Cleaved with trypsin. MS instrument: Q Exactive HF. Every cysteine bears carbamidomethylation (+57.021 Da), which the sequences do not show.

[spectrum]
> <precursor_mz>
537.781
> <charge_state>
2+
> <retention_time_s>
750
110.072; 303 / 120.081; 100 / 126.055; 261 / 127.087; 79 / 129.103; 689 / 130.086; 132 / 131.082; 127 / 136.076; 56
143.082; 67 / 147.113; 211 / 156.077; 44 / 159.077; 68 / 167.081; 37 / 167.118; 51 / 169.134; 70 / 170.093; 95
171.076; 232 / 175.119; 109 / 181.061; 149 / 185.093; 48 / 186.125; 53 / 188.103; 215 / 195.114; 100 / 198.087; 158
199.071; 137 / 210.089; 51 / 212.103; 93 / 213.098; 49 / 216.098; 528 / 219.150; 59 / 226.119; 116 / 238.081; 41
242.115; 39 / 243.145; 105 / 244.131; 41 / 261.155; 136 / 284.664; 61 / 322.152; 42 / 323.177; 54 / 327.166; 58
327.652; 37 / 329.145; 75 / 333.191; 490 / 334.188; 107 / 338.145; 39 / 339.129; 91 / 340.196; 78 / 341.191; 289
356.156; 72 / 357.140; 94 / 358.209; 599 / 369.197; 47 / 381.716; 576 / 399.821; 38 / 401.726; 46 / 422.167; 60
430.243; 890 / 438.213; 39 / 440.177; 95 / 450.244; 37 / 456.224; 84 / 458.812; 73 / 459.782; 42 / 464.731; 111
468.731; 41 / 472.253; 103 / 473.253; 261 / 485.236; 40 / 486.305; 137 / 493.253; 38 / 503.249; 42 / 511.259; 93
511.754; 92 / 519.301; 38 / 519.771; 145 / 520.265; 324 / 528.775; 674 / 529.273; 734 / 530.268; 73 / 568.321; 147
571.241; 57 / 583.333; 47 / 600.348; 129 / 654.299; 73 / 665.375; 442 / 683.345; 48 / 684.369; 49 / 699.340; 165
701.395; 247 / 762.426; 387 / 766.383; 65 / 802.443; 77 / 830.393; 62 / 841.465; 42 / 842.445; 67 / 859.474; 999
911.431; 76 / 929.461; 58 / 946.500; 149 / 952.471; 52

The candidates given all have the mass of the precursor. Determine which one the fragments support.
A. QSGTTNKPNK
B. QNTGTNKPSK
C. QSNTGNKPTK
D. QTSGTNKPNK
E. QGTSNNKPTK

A, peptide QSGTTNKPNK. Counting the matched b and y ions gives 12 for A, 3 for B, 6 for C, 8 for D and 4 for E.

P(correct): 99%
Fragment ions: 147.113 y1, 261.155 y2, 358.209 y3, 486.305 y4, 600.348 y5, 701.395 y6, 802.443 y7, 401.726 y7++, 859.474 y8, 946.500 y9, 216.098 b2, 464.731 b9++, 129.103 y1-H2O, 130.086 y1-NH3, 243.145 y2-H2O, 244.131 y2-NH3, 340.196 y3-H2O, 684.369 y6-NH3, 841.465 y8-H2O, 842.445 y8-NH3, 929.461 y9-NH3, 198.087 b2-H2O, 199.071 b2-NH3, 356.156 b4-H2O, 357.140 b4-NH3, 571.241 b6-H2O, 699.340 b7-H2O, 911.431 b9-NH3, 188.103 a2, 528.775 p-H2O++, 529.273 p-NH3++, 131.082 int. GT-CO, 159.077 int. GT, 212.103 int. PN